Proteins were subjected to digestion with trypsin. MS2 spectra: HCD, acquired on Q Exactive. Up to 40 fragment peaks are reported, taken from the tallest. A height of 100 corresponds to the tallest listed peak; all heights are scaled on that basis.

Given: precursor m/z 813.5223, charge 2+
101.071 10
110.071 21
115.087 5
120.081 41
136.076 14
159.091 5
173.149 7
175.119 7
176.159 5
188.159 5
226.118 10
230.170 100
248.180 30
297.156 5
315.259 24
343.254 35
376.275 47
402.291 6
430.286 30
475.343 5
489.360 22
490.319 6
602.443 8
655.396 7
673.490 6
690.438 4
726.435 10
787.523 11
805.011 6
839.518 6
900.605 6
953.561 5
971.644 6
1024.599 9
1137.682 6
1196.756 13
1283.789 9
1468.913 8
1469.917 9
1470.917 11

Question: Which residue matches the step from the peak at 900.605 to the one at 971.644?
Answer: The separation is 71.039, consistent with alanine (A) at residue mass 71.037.

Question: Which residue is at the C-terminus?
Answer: Lysine, i.e. K.

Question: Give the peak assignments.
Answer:
| m/z | ion |
|---|---|
| 376.275 | y1 +K[TMT6plex] |
| 489.360 | y2 +L |
| 602.443 | y3 +I |
| 787.523 | y5 +NA |
| 900.605 | y6 +L |
| 971.644 | y7 +A |
| 1196.756 | y9 +PQ |
| 1283.789 | y10 +S |
| 343.254 | b1 +[TMT6plex]-I |
| 430.286 | b2 +S |
| 655.396 | b4 +PQ |
| 726.435 | b5 +A |
| 839.518 | b6 +L |
| 953.561 | b7 +N |
| 1024.599 | b8 +A |
| 1137.682 | b9 +I |
| 315.259 | a1 |
| 402.291 | a2 |
| 805.011 | precursor-NH3(2+) |
| 226.118 | int(PQ) |
| 297.156 | int(PQA) |
| 101.071 | imm(Q) |
| 230.170 | whole tag |

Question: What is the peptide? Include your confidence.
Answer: [TMT6plex]-ISPQALNAILK[TMT6plex]
Probability: 99%

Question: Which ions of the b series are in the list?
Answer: b1, b2, b4, b5, b6, b7, b8 and b9.

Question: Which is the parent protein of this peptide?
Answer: Grancalcin (GCA, I3KPH5), residues 169 to 179.